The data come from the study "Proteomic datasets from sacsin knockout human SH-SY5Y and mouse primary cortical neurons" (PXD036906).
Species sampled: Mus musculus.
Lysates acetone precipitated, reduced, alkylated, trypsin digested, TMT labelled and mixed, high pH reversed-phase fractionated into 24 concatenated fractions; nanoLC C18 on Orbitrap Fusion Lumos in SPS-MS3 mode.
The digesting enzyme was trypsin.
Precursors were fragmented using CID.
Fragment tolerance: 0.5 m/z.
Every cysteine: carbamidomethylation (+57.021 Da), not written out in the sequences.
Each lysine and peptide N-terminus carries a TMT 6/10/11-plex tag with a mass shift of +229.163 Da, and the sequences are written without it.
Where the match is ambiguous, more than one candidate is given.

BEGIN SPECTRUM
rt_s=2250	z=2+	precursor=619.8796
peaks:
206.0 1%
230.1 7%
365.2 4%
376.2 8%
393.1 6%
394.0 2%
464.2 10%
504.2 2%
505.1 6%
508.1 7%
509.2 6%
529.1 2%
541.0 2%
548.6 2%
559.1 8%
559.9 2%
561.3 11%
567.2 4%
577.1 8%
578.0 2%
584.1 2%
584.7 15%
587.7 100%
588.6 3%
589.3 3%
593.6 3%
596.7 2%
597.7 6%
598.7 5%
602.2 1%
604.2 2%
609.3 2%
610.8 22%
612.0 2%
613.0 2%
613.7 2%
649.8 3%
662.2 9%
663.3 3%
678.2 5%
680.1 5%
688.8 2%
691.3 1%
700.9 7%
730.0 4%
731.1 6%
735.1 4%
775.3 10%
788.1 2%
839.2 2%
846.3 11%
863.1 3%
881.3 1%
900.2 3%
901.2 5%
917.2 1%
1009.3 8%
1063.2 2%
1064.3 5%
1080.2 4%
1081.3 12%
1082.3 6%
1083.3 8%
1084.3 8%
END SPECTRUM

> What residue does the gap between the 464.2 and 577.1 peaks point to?
The observed gap, 112.9, agrees with the residue mass of leucine or isoleucine (L/I), 113.1.

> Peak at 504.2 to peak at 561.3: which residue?
The gap comes to 57.1. The residue that fits is glycine (G), residue mass 57.0.

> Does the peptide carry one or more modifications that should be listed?
No.

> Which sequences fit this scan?
YALTGQK, probability 98%

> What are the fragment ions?
365.2 a1; 376.2 y1; 393.1 b1; 394.0 b1 M+1; 464.2 b2; 504.2 y2; 559.1 b3-H2O; 559.9 b3-H2O M+1; 561.3 y3; 577.1 b3; 578.0 b3 M+1; 610.8 precursor-H2O^2; 662.2 y4; 663.3 y4 M+1; 678.2 b4; 735.1 b5; 775.3 y5; 846.3 y6 or b6-NH3; 863.1 b6

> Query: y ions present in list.
y1, y2, y3, y4 and y5.